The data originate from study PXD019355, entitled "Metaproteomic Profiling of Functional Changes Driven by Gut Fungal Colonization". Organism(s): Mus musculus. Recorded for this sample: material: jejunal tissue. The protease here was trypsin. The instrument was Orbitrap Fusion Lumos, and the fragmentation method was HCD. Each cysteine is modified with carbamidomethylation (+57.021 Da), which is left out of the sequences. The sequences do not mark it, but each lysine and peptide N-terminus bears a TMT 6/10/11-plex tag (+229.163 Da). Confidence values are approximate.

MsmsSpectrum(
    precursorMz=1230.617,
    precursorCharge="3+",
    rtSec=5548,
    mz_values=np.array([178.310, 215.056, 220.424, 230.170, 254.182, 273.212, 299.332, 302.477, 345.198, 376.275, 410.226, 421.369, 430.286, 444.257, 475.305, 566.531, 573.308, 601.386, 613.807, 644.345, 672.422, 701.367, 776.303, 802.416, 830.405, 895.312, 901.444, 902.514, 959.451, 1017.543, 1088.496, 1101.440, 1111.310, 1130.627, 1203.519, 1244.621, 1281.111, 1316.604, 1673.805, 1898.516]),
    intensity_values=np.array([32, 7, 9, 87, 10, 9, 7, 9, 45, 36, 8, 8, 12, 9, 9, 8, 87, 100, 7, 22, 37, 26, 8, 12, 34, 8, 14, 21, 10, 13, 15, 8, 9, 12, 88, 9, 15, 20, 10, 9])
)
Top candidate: DLDAGEEEDIPEDSKDTIEIDTEAPQK
Certainty: 99%
Mods: only the fixed ones
Molecular formula: C148[13C]12H256N33[15N]3O62
Explained intensity: 77%
Cleavages seen: 15 of 26
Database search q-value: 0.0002
Protein match: Sodium/glucose cotransporter 1 (Slc5a1, Q8C3K6)
Residues: 572-598
Taxon: Mus musculus
Precursor neutral mass: 3688.829 Da
Specificity: one end was not made by the enzyme
Fragment annotation: 376.275 = y1, 601.386 = y3, 672.422 = y4, 902.514 = y6, 1017.543 = y7, 1130.627 = y8, 345.198 = b1, 573.308 = b3, 644.345 = b4, 701.367 = b5, 830.405 = b6, 959.451 = b7, 1088.496 = b8, 1203.519 = b9, 1316.604 = b10, 430.286 = a2, 802.416 = a6, 901.444 = internal PEDSKD, 230.170 = intact tag